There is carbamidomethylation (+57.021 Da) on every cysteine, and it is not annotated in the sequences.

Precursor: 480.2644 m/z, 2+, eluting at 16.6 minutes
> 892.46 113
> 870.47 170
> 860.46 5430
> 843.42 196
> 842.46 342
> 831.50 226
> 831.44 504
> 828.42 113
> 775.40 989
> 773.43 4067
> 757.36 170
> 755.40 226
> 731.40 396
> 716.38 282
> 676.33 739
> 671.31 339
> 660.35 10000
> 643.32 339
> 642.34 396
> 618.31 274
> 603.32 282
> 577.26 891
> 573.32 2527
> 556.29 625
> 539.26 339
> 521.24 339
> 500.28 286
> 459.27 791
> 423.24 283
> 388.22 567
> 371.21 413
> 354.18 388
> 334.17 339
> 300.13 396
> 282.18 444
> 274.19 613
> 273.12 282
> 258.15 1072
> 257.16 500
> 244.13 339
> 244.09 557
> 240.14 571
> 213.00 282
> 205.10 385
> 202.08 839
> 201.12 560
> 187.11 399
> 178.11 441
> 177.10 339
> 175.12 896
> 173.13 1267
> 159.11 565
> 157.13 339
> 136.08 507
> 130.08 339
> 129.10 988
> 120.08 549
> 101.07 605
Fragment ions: 159.11 [a2] | 175.12 [y1] | 187.11 [b2] | 201.12 [internal-SI] | 202.08 [internal-SN] | 257.16 [y2-NH3] | 274.19 [y2] | 282.18 [b3-H2O] | 300.13 [internal-NAN] | 371.21 [y3-NH3] | 459.27 [y4] | 556.29 [y5-NH3] | 573.32 [y5] | 642.34 [y6-H2O] | 643.32 [y6-NH3] | 660.35 [y6] | 755.40 [y7-H2O] | 773.43 [y7] | 842.46 [y8-H2O] | 843.42 [y8-NH3] | 860.46 [y8]
Candidate: VSISNANVR (firm, 99%)
Chemical formula: C39H70N14O14
Monoisotopic mass: 958.5196 Da
Precursor mass error: -5.6 ppm
Matched intensity: 64%

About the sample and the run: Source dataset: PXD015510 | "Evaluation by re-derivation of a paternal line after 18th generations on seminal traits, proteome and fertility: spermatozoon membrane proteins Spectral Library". The sample analysed here came from Oryctolagus cuniculus cuniculus. The sample: strain: paternal line R; material: spermatozoa. The protease here was trypsin. Measured on TripleTOF 5600.